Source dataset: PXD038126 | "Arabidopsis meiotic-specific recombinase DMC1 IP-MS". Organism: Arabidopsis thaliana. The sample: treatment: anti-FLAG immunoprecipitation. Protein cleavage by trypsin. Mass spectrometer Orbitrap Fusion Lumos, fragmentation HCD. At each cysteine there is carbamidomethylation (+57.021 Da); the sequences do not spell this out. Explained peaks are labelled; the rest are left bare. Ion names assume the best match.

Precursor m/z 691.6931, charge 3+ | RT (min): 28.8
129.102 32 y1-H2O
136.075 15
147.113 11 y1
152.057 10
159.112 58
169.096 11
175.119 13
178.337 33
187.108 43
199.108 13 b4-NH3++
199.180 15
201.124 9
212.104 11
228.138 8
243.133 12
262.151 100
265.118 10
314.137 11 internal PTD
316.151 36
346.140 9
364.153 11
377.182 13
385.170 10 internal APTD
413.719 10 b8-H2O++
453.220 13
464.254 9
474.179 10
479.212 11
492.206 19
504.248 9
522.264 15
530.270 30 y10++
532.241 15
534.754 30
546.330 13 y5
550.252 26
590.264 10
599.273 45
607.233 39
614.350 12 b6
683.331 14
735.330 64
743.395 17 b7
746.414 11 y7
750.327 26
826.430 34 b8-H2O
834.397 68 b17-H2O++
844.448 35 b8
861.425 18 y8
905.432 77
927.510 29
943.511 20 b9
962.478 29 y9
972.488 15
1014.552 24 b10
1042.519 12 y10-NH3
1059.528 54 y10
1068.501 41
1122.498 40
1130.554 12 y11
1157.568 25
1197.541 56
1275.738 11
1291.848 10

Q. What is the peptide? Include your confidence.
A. KPSTSIETVAPTDAEASQIK
Chance of being right: 0.99

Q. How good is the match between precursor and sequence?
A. The error is -3.0 ppm, given a calculated m/z of 691.6952.

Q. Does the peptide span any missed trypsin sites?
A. The peptide contains none.

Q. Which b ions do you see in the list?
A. b6, b7, b8, b9 and b10.